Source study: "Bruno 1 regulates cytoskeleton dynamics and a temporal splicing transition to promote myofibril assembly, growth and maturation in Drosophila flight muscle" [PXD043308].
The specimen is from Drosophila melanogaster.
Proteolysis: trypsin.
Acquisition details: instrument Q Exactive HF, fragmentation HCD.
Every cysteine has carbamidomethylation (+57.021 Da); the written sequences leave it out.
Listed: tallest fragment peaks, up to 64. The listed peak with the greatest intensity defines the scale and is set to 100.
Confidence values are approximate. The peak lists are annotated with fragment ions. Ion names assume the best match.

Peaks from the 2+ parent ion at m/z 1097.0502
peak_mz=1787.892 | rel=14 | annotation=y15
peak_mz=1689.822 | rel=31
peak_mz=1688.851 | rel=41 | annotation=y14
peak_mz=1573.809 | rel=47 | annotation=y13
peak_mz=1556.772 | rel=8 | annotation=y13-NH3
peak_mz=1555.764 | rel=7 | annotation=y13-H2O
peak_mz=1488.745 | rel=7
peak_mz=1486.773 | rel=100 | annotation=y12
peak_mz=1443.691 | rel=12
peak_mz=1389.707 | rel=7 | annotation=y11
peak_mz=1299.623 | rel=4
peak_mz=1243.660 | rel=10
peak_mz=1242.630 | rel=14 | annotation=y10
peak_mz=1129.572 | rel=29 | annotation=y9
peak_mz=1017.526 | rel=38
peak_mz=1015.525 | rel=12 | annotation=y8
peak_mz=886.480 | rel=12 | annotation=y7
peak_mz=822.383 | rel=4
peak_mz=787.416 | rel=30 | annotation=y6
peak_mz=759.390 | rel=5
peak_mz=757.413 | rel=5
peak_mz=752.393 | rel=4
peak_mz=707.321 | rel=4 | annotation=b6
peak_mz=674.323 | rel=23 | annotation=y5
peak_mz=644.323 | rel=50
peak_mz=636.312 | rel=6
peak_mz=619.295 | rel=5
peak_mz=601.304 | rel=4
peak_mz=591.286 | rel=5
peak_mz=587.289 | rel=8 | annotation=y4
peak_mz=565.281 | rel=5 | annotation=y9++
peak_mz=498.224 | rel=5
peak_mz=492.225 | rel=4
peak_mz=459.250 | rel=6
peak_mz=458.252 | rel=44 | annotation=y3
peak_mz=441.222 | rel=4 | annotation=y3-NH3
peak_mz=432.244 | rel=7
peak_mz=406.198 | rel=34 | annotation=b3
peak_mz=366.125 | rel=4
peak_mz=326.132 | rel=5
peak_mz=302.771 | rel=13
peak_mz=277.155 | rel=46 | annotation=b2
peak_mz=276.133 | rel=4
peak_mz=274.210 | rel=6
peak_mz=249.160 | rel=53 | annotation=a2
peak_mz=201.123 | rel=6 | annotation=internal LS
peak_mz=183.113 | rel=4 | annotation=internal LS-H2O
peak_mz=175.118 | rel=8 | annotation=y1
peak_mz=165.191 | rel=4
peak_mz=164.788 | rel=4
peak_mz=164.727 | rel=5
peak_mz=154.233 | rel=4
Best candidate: YLEVDSPFLNEVLSEPWR - 99%
Chemical formula: C102H149N23O31
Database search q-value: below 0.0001
Taxon: Drosophila melanogaster
Order not fixed by the main ion series: Y1-L2, P16-W17